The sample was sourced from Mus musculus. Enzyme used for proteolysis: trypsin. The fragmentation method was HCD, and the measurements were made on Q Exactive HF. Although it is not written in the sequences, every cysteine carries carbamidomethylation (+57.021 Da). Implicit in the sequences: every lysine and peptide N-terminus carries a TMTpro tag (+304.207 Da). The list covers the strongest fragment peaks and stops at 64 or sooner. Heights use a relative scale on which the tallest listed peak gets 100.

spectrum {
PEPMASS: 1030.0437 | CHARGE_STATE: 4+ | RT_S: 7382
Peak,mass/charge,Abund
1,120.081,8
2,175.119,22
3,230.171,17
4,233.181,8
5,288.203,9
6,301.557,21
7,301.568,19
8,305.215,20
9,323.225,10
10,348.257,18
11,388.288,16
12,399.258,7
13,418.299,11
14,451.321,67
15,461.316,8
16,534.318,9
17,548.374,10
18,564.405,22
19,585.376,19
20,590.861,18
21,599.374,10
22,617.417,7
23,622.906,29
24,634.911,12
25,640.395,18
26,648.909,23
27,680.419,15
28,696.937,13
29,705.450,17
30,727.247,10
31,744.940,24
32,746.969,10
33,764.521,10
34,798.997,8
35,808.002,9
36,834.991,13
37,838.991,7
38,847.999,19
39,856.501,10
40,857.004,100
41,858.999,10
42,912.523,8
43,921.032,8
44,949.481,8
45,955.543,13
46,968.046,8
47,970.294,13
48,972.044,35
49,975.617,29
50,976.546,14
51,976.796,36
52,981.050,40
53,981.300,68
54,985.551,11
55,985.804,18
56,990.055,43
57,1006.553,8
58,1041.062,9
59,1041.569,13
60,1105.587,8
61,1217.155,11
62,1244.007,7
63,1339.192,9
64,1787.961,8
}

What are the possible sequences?
- RRPTPATLVLTSDQS(+79.97)S(+79.97)PEIDEDRIPNSLLK, 85%
- RRPTPATLVLT(+79.97)SDQSS(+79.97)PEIDEDRIPNSLLK, 5%

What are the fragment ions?
305.215 intact tag, 399.258 b4-H2O^2, 451.321 y1, 461.316 b1, 534.318 b7-NH3^2, 564.405 y2, 590.861 b8-NH3^2, 599.374 b8^2, 617.417 b2, 622.906 y8^2, 640.395 b9-NH3^2, 648.909 b9^2, 680.419 y9^2, 696.937 b10-NH3^2, 705.450 b10^2, 744.940 y10^2, 746.969 b11-H2O^2, 764.521 y4, 847.999 b13-H2O^2, 857.004 b13^2, 858.999 y12^2, 912.523 b14-NH3^2, 921.032 b14^2, 955.543 b15-H3PO4^2, 972.044 y14^2, 975.617 y6, 1006.553 y15-H3PO4^2